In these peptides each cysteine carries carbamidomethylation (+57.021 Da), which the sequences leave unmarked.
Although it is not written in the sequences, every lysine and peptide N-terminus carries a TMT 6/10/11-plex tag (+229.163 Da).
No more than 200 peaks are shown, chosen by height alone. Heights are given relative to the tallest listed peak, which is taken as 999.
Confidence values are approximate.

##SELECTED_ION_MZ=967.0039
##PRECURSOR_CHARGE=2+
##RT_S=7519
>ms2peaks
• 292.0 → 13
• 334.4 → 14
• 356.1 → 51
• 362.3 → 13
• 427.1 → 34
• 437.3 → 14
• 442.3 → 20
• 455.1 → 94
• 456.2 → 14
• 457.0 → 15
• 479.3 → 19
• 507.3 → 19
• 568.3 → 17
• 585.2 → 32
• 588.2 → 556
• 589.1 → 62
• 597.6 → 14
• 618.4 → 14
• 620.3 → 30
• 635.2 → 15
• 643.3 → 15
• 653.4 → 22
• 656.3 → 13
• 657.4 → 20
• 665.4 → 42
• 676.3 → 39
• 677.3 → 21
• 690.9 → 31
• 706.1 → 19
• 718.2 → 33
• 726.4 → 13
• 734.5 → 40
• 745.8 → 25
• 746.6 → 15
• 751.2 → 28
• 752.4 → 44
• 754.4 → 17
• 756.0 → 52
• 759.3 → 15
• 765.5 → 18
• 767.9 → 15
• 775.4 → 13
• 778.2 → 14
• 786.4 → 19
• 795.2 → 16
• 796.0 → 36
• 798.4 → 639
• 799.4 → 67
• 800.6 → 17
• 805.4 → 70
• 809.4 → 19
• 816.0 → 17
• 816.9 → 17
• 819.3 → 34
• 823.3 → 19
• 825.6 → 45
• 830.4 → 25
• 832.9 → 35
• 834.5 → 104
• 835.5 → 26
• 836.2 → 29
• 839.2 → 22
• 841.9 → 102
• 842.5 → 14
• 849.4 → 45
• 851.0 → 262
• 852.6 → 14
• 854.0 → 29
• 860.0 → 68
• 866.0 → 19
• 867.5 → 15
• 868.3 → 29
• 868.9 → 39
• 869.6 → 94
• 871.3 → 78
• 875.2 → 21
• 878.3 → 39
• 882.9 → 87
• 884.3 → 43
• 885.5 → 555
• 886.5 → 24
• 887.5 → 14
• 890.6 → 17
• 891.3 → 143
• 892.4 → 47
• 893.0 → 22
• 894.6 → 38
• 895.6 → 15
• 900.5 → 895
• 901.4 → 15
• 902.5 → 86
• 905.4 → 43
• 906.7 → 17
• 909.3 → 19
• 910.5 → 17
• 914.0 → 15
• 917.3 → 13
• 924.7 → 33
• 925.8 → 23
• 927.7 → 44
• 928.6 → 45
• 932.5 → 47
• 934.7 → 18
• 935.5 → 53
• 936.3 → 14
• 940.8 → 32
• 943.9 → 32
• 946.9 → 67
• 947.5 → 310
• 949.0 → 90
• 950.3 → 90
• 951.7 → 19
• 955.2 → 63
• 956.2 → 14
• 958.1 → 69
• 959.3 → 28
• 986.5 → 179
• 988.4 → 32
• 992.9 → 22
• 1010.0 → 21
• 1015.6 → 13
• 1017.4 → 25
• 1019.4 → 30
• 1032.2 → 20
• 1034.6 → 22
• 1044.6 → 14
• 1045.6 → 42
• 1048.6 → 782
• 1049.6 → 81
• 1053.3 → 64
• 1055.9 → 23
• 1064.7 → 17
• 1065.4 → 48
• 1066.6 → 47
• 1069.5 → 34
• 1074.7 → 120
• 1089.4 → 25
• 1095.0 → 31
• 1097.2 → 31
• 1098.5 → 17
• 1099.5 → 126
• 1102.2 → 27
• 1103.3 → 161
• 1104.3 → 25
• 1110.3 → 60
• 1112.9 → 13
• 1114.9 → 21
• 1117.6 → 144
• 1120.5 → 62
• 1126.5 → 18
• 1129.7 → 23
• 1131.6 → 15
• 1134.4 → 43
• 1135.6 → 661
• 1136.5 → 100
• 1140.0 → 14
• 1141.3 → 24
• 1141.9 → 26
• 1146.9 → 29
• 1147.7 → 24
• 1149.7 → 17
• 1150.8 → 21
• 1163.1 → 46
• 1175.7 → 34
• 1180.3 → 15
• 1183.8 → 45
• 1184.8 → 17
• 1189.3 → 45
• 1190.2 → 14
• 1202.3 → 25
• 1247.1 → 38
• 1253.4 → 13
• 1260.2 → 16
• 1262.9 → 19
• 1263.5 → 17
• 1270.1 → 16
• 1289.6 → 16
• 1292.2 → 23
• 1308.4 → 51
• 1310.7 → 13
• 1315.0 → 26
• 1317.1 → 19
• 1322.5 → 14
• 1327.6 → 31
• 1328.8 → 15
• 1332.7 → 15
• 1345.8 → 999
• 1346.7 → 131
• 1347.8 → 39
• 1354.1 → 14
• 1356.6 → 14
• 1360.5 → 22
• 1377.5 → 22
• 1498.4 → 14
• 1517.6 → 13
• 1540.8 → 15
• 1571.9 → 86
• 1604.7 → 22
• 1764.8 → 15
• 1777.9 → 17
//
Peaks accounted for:
- y5+, 588.2
- y5+ iso1, 589.1
- b4-H2O+, 653.4
- y7+, 798.4
- y7+ iso1, 799.4
- b5+, 834.5
- b5+ iso1, 835.5
- y8+, 885.5
- y8+ iso1, 886.5
- b6+, 947.5
- y9+, 986.5
- b7+, 1048.6
- b7+ iso1, 1049.6
- y10+, 1099.5
- b8-H2O+, 1117.6
- b8+, 1135.6
- b8+ iso1, 1136.5
- b10+, 1345.8
- b10+ iso1, 1346.7
- b12+, 1571.9
- y14+, 1604.7
Candidates: {"VLDNYLTSPLPEEVD": "90%"}
Error: +0.1 ppm
Cleavages seen: 7 of 14
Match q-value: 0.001
Organism: Homo sapiens
Residues whose order the peaks leave open: L2-Y5, P9-L10, P11-E12, E13-D15

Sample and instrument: Source species: Homo sapiens. Sample details: fraction: 18. The digesting enzyme was trypsin. These are CID spectra acquired on Orbitrap Fusion Lumos. The fragment scans are low resolution (about ±0.5 m/z).